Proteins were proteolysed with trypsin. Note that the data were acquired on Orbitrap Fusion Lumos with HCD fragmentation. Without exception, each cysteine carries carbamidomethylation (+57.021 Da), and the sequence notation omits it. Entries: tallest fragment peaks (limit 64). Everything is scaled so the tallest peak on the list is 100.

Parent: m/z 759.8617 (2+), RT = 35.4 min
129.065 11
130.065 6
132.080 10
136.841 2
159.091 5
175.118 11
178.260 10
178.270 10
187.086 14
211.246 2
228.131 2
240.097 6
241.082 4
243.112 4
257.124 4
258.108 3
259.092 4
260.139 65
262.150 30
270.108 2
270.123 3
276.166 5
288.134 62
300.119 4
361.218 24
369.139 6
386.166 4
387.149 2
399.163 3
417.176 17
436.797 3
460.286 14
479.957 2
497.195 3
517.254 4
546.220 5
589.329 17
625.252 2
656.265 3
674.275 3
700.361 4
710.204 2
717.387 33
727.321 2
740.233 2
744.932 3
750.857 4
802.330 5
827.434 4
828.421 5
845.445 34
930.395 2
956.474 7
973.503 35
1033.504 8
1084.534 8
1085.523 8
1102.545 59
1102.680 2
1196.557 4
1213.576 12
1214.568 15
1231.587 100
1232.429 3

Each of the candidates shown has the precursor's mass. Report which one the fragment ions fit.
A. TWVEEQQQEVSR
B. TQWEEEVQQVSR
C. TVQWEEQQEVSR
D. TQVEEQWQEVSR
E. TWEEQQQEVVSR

The peptide is TWEEQQQEVVSR (E).

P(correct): 0.99
Ions assigned:
  1231.587 y10
  260.139 a2
  288.134 b2
  1102.545 y9
  973.503 y8
  845.445 y7
  717.387 y6
  262.150 y2
  361.218 y3
  417.176 b3
  589.329 y5
  1214.568 y10-NH3
  460.286 y4
  1213.576 y10-H2O
  175.118 y1
  1084.534 y9-H2O
  1085.523 y9-NH3
  956.474 y8-NH3
  240.097 EQ-H2O internal
  369.139 EEQ-H2O internal
  546.220 b4
  828.421 y7-NH3
  159.091 immonium W
  802.330 b6
  827.434 y7-H2O
  259.092 EE internal
  241.082 EE-H2O internal
  386.166 EQQ internal
  257.124 QQ internal
  700.361 y6-NH3
  750.857 precursor-H2O 2+
  258.108 EQ internal
  399.163 b3-H2O
  656.265 b5-H2O
  674.275 b5
  270.123 b2-H2O
  387.149 EEQ internal
  930.395 b7